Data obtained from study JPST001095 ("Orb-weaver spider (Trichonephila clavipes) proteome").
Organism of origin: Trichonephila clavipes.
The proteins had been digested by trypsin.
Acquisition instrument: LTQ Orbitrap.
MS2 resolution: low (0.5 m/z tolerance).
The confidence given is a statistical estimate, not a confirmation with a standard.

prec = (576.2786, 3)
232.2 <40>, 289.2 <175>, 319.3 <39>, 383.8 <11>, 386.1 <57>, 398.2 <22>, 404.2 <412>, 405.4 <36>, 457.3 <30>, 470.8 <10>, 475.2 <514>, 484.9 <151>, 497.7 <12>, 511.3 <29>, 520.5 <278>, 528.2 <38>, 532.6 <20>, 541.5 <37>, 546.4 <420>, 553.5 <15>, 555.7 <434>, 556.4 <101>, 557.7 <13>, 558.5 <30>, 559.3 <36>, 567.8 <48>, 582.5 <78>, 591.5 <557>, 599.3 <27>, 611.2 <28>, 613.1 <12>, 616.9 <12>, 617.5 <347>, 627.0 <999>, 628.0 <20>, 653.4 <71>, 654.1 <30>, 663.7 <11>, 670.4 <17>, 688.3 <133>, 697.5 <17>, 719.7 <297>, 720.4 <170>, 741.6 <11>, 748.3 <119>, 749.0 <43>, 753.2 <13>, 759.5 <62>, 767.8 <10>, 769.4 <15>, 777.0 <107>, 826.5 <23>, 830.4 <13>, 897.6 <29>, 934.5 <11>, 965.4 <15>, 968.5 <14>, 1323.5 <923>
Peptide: GRGPGGESGAAAAAAAADGGR
P(correct): 99%
Chemical formula: C67H111N27O27
Theoretical neutral mass: 1725.8143 Da
Error: -0.2 ppm
Peaks accounted for: 627.0 b16++; 1323.5 b17+; 591.5 b15++; 475.2 y5+; 555.7 b14++; 546.4 y6+; 404.2 y4+; 719.7 b18++ or y18-H2O++; 520.5 b13++; 289.2 y3+; 484.9 b12++; 688.3 y8+; 748.3 b19++ or y19-H2O++; 777.0 b20++; 582.5 b15-H2O++; 653.4 b17-H2O++; 759.5 y9+; 386.1 y4-H2O+; 232.2 y2+; 528.2 y6-H2O+; 559.3 y14++; 405.4 y4+ isotope; 457.3 y5-H2O+; 897.6 b11+; 511.3 b13-H2O++; 611.2 b7+; 599.3 y7-H2O+; 826.5 b10+; 968.5 b12+; 830.4 y10+